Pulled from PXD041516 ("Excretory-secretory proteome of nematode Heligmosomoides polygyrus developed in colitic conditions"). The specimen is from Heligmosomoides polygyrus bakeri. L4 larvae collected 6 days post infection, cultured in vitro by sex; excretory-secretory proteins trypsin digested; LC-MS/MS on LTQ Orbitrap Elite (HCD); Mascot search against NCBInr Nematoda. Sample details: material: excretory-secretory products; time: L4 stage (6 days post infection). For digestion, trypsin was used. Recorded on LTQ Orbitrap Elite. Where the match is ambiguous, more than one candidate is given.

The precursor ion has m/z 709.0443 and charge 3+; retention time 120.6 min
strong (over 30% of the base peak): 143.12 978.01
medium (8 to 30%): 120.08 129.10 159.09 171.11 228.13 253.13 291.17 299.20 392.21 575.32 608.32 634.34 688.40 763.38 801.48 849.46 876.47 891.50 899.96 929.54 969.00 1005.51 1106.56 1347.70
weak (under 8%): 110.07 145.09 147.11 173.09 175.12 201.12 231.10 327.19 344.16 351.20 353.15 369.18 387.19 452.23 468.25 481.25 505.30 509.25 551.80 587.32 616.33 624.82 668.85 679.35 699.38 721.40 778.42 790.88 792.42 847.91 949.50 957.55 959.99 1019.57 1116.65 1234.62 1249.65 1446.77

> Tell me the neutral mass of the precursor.
2124.111 Da; that is (m/z − 1.00728) times 3.

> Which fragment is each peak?
y18++ 978.01 | a2 143.12 | b2 171.11 | y18-H2O++ 969.00 | y8 876.47 | y7 763.38 | y16++ 899.96 | y10 1106.56 | y4 392.21 | b3 228.13 | y12 1347.70 | y6 634.34 | b9 891.50 | y9 1005.51 | y3 291.17 | y5 505.30 | y17++ 949.50 | y14++ 792.42 | y11 1234.62 | b8 778.42 | H immonium 110.07 | b10 1019.57 | b11-H2O++ 551.80 | y6-H2O 616.33 | y13 1446.77 | internal VTNH 452.23 | b7 679.35 | internal TE 231.10 | b12 1249.65

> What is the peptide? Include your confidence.
AVGVTNHVLQTELEEITGSK, 99%

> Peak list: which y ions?
y3, y4, y5, y6, y7, y8, y9, y10, y11, y12, y13, y14, y16, y17 and y18.

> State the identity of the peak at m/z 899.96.
The ion observed at m/z 899.96 is y16++. It represents the last 16 residues (TNHVLQTELEEITGSK), charge 2+.

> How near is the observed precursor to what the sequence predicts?
The expected m/z is 709.0427, making the error +2.3 ppm.

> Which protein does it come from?
VWFA domain-containing protein (A0A183FQQ6), residues 291 to 310; the same sequence is also encoded elsewhere (other genes: 1).